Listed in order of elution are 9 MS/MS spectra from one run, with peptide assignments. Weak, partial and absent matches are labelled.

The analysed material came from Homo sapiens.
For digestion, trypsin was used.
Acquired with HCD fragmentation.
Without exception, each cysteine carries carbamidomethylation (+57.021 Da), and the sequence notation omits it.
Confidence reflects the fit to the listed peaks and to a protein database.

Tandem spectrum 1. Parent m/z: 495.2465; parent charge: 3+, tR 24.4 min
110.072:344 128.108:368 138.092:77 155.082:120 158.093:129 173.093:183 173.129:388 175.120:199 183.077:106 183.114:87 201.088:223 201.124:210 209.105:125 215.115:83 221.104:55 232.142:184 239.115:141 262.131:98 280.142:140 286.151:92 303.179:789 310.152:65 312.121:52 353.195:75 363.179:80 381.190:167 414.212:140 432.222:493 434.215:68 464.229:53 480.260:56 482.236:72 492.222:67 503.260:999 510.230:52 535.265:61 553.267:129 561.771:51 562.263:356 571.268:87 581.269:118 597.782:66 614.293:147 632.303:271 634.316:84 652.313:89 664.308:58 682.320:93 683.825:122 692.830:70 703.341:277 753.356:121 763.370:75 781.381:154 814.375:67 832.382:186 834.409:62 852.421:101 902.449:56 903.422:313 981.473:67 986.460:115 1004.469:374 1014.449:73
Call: VTAAHTAEAQ(+0.98)AEAGR
How sure: 99%
Species: Homo sapiens
Peaks accounted for:
imm. H 110.072
internal-TA-H2O 155.082
y1-NH3 158.093
internal-TA 173.093
a2 173.129
y1 175.120
internal-AE-H2O 183.077
b2-H2O 183.114
internal-AE 201.088
b2 201.124
internal-AH 209.105
y2-NH3 215.115
internal-HT-H2O 221.104
y2 232.142
internal-HT 239.115
internal-AAH 280.142
y3-NH3 286.151
y3 303.179
internal-AHT 310.152
internal-TAAH 381.190
y4-H2O 414.212
y4 432.222
b5 480.260
b10-H2O^2 482.236
y5 503.260
y11-H2O^2 562.263
y11^2 571.268
y12-H2O^2 597.782
y6-H2O 614.293
y6 632.303
y14-H2O^2 683.825
y14^2 692.830
y7 703.341
b8-H2O 763.370
b8 781.381
y8-H2O 814.375
y8 832.382
b9-H2O 834.409
b9 852.421
y9 903.422
b10 981.473
y10-H2O 986.460
y10 1004.469

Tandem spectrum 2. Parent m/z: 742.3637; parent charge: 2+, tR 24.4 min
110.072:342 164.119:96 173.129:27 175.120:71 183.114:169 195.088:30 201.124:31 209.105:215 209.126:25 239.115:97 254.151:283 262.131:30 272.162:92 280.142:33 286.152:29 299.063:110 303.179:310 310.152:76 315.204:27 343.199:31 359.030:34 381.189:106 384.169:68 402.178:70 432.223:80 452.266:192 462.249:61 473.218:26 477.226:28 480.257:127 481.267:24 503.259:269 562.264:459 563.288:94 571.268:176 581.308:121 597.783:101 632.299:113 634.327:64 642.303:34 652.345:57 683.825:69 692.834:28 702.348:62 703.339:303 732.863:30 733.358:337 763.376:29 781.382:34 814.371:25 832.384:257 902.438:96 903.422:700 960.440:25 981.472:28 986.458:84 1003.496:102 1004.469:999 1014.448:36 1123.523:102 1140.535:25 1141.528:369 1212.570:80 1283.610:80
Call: VTAAHTAEAQ(+0.98)AEAGR
How sure: 99%
Species: Homo sapiens
Peaks accounted for:
imm. H 110.072
a2 173.129
y1 175.120
b2-H2O 183.114
b2 201.124
internal-AH 209.105
internal-HT 239.115
b3-H2O 254.151
b3 272.162
internal-AAH 280.142
y3-NH3 286.152
y3 303.179
internal-AHT 310.152
a4 315.204
b4 343.199
internal-TAAH 381.189
y4 432.223
a5 452.266
b5-H2O 462.249
b5 480.257
y5 503.259
y11-H2O^2 562.264
y11^2 571.268
b6 581.308
y12-H2O^2 597.783
y6 632.299
y13^2 642.303
b7 652.345
y14-H2O^2 683.825
y14^2 692.834
y7 703.339
prec-H2O^2 733.358
b8-H2O 763.376
b8 781.382
y8-H2O 814.371
y8 832.384
y9 903.422
b10 981.472
y10-H2O 986.458
y10 1004.469
y11-H2O 1123.523
y11 1141.528
y12 1212.570
y13 1283.610

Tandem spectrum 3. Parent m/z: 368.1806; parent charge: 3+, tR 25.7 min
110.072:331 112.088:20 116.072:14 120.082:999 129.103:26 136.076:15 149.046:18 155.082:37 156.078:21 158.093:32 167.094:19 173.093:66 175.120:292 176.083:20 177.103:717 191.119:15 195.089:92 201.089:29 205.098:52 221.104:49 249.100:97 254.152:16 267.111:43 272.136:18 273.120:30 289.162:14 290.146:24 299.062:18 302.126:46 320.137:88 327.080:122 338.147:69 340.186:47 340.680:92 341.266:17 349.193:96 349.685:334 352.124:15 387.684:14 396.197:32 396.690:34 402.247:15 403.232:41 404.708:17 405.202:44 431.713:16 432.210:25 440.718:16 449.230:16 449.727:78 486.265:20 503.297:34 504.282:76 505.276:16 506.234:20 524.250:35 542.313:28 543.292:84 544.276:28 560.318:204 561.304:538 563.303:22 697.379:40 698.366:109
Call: GFAEHGTLN(+0.98)R
How sure: 99%
Species: Homo sapiens
Peaks accounted for:
imm. H 110.072
imm. R-NH3 112.088
imm. F 120.082
y1-NH3 158.093
internal-HG-CO 167.094
internal-AE-CO 173.093
y1 175.120
a2 177.103
internal-HG 195.089
internal-AE 201.089
b2 205.098
internal-EH-H2O 249.100
internal-EH 267.111
y2-H2O 272.136
y2-NH3 273.120
y2 290.146
internal-AEH-H2O 320.137
internal-AEH 338.147
y6-H2O^2 340.680
y6^2 349.685
y3 403.232
y7-H2O^2 405.202
y8-H2O^2 440.718
y8^2 449.727
y4-H2O 486.265
y4 504.282
y5-H2O 543.292
y5-NH3 544.276
y5 561.304
y6 698.366

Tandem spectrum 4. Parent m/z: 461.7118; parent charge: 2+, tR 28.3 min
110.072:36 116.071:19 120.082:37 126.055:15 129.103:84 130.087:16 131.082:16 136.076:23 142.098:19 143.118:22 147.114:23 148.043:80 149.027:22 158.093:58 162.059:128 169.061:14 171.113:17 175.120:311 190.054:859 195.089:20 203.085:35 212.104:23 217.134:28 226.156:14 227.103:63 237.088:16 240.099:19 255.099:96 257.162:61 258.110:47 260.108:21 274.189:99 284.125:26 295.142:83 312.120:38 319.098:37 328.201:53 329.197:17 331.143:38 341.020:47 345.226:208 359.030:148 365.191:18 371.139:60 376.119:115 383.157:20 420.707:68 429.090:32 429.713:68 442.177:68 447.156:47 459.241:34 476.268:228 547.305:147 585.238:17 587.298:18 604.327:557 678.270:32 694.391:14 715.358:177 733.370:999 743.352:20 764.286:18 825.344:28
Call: (+42.01)-M(+15.99)EGAMAVR
How sure: 99%
Species: Homo sapiens
Peaks accounted for:
internal-AV-CO 143.118
y1-NH3 158.093
a1 162.059
internal-AV 171.113
y1 175.120
b1 190.054
internal-AM 203.085
internal-EGA-H2O 240.099
b2-CH4SO 255.099
y2-NH3 257.162
internal-EGA 258.110
internal-GAM 260.108
y2 274.189
b3-CH4SO 312.120
b2 319.098
y3-NH3 328.201
internal-GAMA 331.143
y3 345.226
b3 376.119
b4-CH4SO 383.157
prec-CH4SO^2 429.713
b4 447.156
y4-NH3 459.241
y4 476.268
y5 547.305
b6-CH4SO 585.238
y6-NH3 587.298
y6 604.327
y7-H2O 715.358
y7 733.370

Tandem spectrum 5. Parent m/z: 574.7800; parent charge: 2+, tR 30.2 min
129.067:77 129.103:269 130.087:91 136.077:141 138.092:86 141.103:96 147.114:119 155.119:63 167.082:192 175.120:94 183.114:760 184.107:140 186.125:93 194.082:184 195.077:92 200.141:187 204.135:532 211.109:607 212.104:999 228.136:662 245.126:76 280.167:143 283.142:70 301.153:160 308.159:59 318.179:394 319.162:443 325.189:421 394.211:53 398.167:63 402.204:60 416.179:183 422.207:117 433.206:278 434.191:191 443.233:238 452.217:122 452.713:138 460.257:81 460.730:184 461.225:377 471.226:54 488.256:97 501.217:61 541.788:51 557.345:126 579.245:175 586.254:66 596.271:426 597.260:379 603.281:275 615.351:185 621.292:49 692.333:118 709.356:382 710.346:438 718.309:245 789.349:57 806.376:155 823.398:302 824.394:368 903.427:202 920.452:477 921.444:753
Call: LNPN(+0.98)LYDNGK
How sure: 40%
Also possible: LNPNLYDNGK via the M+1 peak - 35%; LNPNLYDN(+0.98)GK - 5%
Species: Homo sapiens
Peaks accounted for, assuming the first:
y1-H2O 129.103
y1-NH3 130.087
imm. Y 136.077
y1 147.114
internal-NP-CO 184.107
y2-H2O 186.125
a2 200.141
y2 204.135
b2-NH3 211.109
internal-NP 212.104
b2 228.136
y3-NH3 301.153
b3-NH3 308.159
y3 318.179
b3 325.189
y4-NH3 416.179
b4-H2O 422.207
y4 433.206
y8-H2O^2 452.217
y8-NH3^2 452.713
y8^2 461.225
y5-NH3 579.245
y5 596.271
y6-NH3 692.333
y6 709.356
internal-PN(+0.98)LYDN 718.309
y7-H2O 806.376
y8-H2O 903.427
y8 921.444

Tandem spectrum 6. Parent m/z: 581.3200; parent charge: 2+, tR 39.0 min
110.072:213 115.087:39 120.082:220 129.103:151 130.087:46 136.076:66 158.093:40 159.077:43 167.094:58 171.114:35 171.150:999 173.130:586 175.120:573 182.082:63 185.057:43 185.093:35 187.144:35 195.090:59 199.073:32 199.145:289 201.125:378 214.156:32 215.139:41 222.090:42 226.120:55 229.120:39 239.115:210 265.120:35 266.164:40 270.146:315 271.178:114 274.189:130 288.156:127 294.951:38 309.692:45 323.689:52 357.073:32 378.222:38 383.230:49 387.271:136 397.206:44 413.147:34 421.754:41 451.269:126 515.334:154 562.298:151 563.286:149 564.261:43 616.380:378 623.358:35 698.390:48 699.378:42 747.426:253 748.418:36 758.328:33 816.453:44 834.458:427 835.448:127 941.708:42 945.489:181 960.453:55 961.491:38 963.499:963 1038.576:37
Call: VVQ(+0.98)SMTQLVR
How sure: 99%
Species: Homo sapiens
Peaks accounted for:
y1-NH3 158.093
a2 171.150
y1 175.120
b2 199.145
internal-VQ(+0.98)-CO 201.125
internal-VQ(+0.98) 229.120
y2 274.189
y3 387.271
b4-H2O 397.206
y4 515.334
y5 616.380
y6 747.426
y7-H2O 816.453
y7 834.458
y8-H2O 945.489
y8 963.499

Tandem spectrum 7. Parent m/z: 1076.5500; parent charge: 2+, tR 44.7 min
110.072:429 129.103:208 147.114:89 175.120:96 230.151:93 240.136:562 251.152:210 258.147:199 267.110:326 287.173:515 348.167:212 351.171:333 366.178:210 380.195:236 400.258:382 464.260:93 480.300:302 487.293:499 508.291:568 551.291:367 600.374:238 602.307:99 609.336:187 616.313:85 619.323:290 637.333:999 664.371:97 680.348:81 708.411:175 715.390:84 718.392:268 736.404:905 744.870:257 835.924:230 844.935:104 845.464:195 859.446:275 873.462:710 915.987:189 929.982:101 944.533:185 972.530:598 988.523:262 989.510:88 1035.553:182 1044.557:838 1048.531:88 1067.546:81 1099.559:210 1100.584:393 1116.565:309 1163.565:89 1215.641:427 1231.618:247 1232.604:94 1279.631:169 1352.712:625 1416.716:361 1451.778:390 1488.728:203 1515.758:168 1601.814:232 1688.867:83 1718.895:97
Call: GTVIHEVHVQMQELSLGM(+15.99)K
How sure: 99%
Species: Homo sapiens
Peaks accounted for:
imm. H 110.072
y1-H2O 129.103
y1 147.114
a3 230.151
b3-H2O 240.136
internal-IH 251.152
b3 258.147
internal-HE 267.110
y3-CH4SO 287.173
internal-HEV-H2O 348.167
y3 351.171
internal-HEV 366.178
internal-IHE 380.195
y4-CH4SO 400.258
y4 464.260
y5-CH4SO 487.293
b5 508.291
y5 551.291
y6-CH4SO 600.374
a6 609.336
b11^2 616.313
b6-H2O 619.323
b6 637.333
y6 664.371
b12^2 680.348
a7 708.411
b7-H2O 718.392
b7 736.404
b13^2 744.870
b15-H2O^2 835.924
b15^2 844.935
a8 845.464
b8 873.462
b17^2 929.982
a9 944.533
b9 972.530
y17-H2O^2 988.523
prec-CH4SO^2 1044.557
prec-H2O^2 1067.546
b10 1100.584
y10-NH3 1163.565
y11-CH4SO 1215.641
b11 1231.618
y11 1279.631
y12-CH4SO 1352.712
y12 1416.716
y13-CH4SO 1451.778
b13 1488.728
y13 1515.758
b14 1601.814
b15 1688.867

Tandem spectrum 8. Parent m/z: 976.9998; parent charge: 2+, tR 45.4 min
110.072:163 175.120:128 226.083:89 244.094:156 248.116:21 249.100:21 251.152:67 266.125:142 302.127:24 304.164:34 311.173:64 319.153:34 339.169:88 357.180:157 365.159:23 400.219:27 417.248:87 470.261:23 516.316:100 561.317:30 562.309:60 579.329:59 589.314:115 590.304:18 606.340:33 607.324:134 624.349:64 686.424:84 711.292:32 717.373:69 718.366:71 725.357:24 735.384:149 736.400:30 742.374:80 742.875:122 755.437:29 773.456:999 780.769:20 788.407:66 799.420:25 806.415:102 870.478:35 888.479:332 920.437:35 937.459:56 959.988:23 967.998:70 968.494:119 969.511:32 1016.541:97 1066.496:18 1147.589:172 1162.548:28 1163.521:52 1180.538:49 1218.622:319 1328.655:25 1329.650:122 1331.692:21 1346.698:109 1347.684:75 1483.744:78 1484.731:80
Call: ENLLHQAMQN(+0.98)SGIVLER
How sure: 99%
Species: Homo sapiens
Peaks accounted for:
imm. H 110.072
y1 175.120
b2-H2O 226.083
b2 244.094
internal-LH 251.152
internal-HQ 266.125
y2 304.164
b3-H2O 339.169
b3 357.180
y3-NH3 400.219
y3 417.248
b4 470.261
y4 516.316
a5 579.329
b5-H2O 589.314
b5-NH3 590.304
b5 607.324
y6 686.424
b6-H2O 717.373
b6-NH3 718.366
b6 735.384
y13^2 742.374
y13^2+i 742.875
y7-H2O 755.437
y7 773.456
b7-H2O 788.407
b7 806.415
y8-H2O 870.478
y8 888.479
b8-NH3 920.437
b8 937.459
prec-H2O^2 967.998
prec-NH3^2 968.494
y9 1016.541
y10 1147.589
b10-H2O 1162.548
b10-NH3 1163.521
b10 1180.538
y11 1218.622
y12-H2O 1328.655
y12-NH3 1329.650
y12 1346.698
y13 1483.744

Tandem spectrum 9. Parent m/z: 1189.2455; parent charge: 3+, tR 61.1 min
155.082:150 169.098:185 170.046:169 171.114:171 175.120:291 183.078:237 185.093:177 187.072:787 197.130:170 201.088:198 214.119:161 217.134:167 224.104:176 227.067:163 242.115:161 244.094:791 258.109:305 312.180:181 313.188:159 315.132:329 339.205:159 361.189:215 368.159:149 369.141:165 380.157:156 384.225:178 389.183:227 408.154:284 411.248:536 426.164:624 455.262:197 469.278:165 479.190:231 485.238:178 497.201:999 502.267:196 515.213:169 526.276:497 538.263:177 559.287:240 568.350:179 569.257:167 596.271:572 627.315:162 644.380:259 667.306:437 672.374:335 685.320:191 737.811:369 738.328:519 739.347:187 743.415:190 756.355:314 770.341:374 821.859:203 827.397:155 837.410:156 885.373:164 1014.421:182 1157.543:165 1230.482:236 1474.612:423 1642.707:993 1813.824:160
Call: EAGEGAVAAVAAALAPSGFLGLPAPFSEEDEDDVHR
How sure: 90%
Species: Homo sapiens
Peaks accounted for:
internal-AP 169.098
internal-AV 171.114
y1 175.120
b2-H2O 183.078
internal-PS 185.093
internal-GE 187.072
b2 201.088
internal-AAA 214.119
internal-PSG-H2O 224.104
internal-PSG 242.115
internal-GEG 244.094
b3 258.109
y2 312.180
internal-AVAA 313.188
internal-AGEG 315.132
internal-GLPA 339.205
b4-H2O 369.141
internal-PSGF 389.183
y3 411.248
b5-H2O 426.164
b6-H2O 497.201
internal-PSGFL 502.267
b6 515.213
y4 526.276
internal-PSGFLG 559.287
b7-H2O 596.271
b8-H2O 667.306
b8 685.320
y12^2 737.811
b9 756.355
y6 770.341
y14^2 821.859
b10-H2O 837.410
y7 885.373
y8 1014.421
y21^2 1157.543
y10 1230.482
y12 1474.612
y14 1642.707